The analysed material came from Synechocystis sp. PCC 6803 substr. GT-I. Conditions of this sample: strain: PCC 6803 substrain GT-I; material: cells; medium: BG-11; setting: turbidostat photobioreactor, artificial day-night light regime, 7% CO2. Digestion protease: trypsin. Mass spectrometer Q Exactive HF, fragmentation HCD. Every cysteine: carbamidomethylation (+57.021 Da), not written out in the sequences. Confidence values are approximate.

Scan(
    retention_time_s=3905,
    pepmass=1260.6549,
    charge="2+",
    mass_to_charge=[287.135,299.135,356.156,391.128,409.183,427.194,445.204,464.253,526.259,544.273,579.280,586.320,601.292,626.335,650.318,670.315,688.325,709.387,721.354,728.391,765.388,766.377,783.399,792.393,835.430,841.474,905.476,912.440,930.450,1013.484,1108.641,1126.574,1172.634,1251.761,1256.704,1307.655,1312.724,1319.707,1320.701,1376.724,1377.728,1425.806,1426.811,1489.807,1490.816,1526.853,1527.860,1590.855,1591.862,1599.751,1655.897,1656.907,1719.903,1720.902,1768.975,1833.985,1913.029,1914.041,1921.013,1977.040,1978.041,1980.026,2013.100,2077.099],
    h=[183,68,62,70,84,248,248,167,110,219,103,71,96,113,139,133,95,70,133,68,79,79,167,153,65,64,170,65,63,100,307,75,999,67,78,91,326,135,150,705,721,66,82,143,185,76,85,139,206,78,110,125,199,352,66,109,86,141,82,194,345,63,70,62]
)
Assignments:
mz,ion
464.253,y4
579.280,y5 +D
650.318,y6 +A
721.354,y7 +A
792.393,y8 +A
905.476,y9 +L
1172.634,y12 +PGI
1319.707,y13 +F
1376.724,y14 +G
1489.807,y15 +I
1590.855,y16 +T
1719.903,y17 +E
1977.040,y20 +GSI
287.135,b3 +SAQ
445.204,b5 +SA
544.273,b6 +V
601.292,b7 +G
688.325,b8 +S
930.450,b10 +IE
586.320,y6-CH4SO
728.391,y8-CH4SO
841.474,y9-CH4SO
1108.641,y12-CH4SO
1312.724,y14-CH4SO
1425.806,y15-CH4SO
1526.853,y16-CH4SO
1655.897,y17-CH4SO
1768.975,y18-CH4SO
1913.029,y20-CH4SO
356.156,b4-H2O
427.194,b5-H2O
526.259,b6-H2O
670.315,b8-H2O
783.399,b9-H2O
912.440,b10-H2O
1013.484,b11-H2O
1126.574,b12-H2O
1320.701,y13 M+1
1377.728,y14 M+1
1426.811,y15-CH4SO M+1
1490.816,y15 M+1
1527.860,y16-CH4SO M+1
1591.862,y16 M+1
1656.907,y17-CH4SO M+1
1720.902,y17 M+1
1914.041,y20-CH4SO M+1
1978.041,y20 M+1
Ranking: {"SAQSAVGSIETIGFPGILAAADAM(ox)VK": "99%"}
Mods: oxidation on M24 | Chemical formula: C110H182N28O37S | Precursor mass error: +0.4 ppm | Source protein: Carboxysome shell protein CcmK4 (ccmK4, P73407) | Residues: 2-27 | Taxon: Synechocystis sp. | Measured neutral mass: 2519.295 Da | Order taken from the database: S1-Q3, S4-A5, P15-I17, A23-K26